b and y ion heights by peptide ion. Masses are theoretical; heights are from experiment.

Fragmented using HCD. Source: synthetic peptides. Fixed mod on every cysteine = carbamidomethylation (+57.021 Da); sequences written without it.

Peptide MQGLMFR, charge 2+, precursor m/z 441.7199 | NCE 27
175.119/5 y1,
260.106/19 b2,
317.128/5 b3,
322.187/7 y2,
376.200/2 y6 2+,
453.228/11 y3,
566.312/5 y4,
623.333/100 y5,
751.392/23 y6

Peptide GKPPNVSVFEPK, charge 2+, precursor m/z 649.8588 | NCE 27
186.124/4 b2,
244.166/8 y2,
508.774/3 y9 2+,
557.301/100 y10 2+,
1016.541/5 y9,
1055.552/3 b10,
1113.594/9 y10

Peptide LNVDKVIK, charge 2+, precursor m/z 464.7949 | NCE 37
147.113/60 y1,
228.134/100 b2,
260.197/41 y2,
327.203/9 b3,
351.231/8 y6 2+,
359.265/30 y3,
408.253/13 y7 2+,
487.360/40 y4,
570.325/6 b5,
602.387/61 y5,
669.393/35 b6,
701.456/58 y6,
782.477/3 b7,
815.499/50 y7

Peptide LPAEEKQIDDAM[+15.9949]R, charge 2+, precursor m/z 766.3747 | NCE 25
175.119/4 y1,
211.144/10 b2,
282.181/3 b3,
393.191/41 y3,
411.224/18 b4,
496.745/2 y8 2+,
508.218/50 y4,
540.266/24 b5,
561.266/3 y9 2+,
623.245/16 y5,
625.788/14 y10 2+,
661.306/29 y11 2+,
668.361/27 b6,
709.833/100 y12 2+,
736.329/25 y6,
796.420/15 b7,
864.388/35 y7,
909.504/12 b8,
992.483/23 y8,
1024.531/41 b9,
1121.526/20 y9,
1139.558/30 b10,
1250.568/7 y10,
1321.605/13 y11

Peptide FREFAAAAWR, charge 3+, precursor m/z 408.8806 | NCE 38
175.119/91 y1,
216.621/3 y3 2+,
217.113/3 b3 2+,
252.140/1 y4 2+,
304.177/33 b2,
326.166/4 b5 2+,
361.198/63 y2,
397.203/6 b7 2+,
432.235/100 y3,
433.219/62 b3,
503.272/93 y4,
574.310/43 y5,
580.288/46 b4,
645.347/4 y6,
651.325/41 b5,
722.362/17 b6,
793.399/2 b7

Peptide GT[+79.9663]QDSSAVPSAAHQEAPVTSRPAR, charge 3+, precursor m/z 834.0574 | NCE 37
175.119/8 y1,
343.209/6 y3,
542.299/3 y10 2+,
606.328/3 y11 2+,
674.858/7 y12 2+,
710.376/6 y13 2+,
745.895/3 y14 2+,
789.411/5 y15 2+,
837.937/100 y16 2+,
883.511/4 y8,
887.471/20 y17 2+,
922.990/20 y18 2+,
966.506/19 y19 2+,
1010.022/22 y20 2+,
1067.535/17 y21 2+,
1131.565/3 y22 2+